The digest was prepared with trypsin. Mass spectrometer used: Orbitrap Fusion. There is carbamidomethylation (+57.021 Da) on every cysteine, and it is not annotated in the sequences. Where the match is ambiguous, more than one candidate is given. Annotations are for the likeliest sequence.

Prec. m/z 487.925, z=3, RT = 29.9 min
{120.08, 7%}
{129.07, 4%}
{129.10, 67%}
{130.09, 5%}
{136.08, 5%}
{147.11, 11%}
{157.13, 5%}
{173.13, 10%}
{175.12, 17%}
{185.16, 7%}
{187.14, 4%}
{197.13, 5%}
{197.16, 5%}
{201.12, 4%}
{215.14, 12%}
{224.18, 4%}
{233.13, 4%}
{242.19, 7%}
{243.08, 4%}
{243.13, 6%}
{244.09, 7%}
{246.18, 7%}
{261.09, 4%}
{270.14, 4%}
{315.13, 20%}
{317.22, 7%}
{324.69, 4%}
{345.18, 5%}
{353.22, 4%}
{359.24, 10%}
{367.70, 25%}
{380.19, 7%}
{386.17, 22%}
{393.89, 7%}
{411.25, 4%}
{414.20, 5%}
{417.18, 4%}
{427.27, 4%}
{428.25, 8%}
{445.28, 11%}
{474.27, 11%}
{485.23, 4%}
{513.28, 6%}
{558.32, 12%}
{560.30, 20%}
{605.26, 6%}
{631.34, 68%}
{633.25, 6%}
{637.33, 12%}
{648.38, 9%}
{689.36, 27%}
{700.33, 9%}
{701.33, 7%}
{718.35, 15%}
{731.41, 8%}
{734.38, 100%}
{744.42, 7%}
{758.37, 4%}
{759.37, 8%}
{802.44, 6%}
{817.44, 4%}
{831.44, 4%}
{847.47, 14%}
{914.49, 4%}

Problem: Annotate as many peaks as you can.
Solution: y1 +K (147.11) | y2 +V (246.18) | y3 +A (317.22) | y4 +Q (445.28) | y5 +D (560.30) | y6 +A (631.34) | y7 +I (744.42) | b2 +IK (242.19) | b6 (718.35) | y1-H2O (129.10) | y1-NH3 (130.09) | y4-H2O (427.27) | y4-NH3 (428.25) | b2-H2O (224.18) | b3-H2O (353.22) | b6-H2O (700.33) | b6-NH3 (701.33) | int(ADQ) (315.13) | int(ADQA) (386.17) | int(DQAV) (414.20)

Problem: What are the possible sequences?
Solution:
1. IKEMESIADQAVK (secure)

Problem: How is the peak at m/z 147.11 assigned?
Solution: m/z: 147.11 | Ion: y1 | Description: the last residue (K), charge 1+

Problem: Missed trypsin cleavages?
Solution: The peptide has 1, after K2.

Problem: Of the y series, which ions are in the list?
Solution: y1, y2, y3, y4, y5, y6 and y7.

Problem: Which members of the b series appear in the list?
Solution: b2 and b6.